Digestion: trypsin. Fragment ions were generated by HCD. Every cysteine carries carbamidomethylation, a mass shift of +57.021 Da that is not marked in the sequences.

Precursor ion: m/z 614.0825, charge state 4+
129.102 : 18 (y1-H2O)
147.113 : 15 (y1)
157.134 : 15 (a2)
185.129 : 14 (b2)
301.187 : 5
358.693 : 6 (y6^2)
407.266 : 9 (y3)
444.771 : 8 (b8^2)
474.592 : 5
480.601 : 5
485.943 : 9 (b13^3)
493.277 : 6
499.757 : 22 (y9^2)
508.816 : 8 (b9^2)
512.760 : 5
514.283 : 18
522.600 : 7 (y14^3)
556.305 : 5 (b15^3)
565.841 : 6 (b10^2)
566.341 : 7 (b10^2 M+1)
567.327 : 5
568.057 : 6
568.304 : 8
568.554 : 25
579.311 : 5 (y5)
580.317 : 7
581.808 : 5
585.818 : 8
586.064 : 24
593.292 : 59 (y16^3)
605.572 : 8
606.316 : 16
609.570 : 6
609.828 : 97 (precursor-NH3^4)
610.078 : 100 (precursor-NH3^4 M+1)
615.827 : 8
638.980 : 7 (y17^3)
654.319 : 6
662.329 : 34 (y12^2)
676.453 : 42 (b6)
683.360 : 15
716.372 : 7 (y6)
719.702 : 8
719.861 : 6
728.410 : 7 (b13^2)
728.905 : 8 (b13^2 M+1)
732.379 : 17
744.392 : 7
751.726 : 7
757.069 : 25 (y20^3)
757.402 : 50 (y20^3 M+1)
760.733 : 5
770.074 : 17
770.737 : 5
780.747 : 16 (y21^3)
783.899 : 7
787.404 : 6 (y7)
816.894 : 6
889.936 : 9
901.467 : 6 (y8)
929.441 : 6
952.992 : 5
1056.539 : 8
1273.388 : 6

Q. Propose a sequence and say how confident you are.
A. LALKLHPDKNPNNPNAHGDFLK 99%

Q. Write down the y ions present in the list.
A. y1, y3, y5, y6, y7, y8, y9, y12, y14, y16, y17, y20 and y21.

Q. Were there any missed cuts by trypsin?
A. After K4 and K9; 2 in total.

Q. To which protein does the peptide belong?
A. DnaJ homolog subfamily C member 10 (DNAJC10, Q8IXB1), residues 58 to 79.